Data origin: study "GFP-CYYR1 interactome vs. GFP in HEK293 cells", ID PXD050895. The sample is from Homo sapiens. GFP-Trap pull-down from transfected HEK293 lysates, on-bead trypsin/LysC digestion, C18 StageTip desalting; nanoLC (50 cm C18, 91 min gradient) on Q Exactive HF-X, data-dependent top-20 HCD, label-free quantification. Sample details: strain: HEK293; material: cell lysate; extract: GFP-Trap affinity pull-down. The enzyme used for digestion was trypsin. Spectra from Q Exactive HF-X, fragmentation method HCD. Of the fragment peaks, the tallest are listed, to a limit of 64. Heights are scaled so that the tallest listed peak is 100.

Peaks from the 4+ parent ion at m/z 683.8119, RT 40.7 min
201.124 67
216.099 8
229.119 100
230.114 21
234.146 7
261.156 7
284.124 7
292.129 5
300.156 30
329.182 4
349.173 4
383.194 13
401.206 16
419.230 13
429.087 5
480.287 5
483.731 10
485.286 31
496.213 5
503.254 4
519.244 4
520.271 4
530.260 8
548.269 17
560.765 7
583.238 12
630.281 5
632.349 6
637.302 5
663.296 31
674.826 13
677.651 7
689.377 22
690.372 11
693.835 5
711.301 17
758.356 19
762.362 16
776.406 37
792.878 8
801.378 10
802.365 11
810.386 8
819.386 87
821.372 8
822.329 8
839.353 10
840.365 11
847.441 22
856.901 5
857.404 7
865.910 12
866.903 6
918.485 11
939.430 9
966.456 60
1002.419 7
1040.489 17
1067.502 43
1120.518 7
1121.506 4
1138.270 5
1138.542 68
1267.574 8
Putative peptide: TGEEDKKINEELESQYQQSM(ox)DSK
Est. probability: 0.90
PTMs: oxidation on M20 | Molecular formula: C111H178N30O48S | Bonds covered: 10 of 22
Labelled peaks:
234.146,y2
349.173,y3
496.213,y4
519.244,y5-64
583.238,y5
637.302,b11^2+
693.835,b12^2+
711.301,y6
758.356,b13^2+
792.878,b14-18^2+
822.329,y7-17
839.353,y7
856.901,b15-18^2+
857.404,b15-17^2+
865.910,b15^2+
1002.419,y8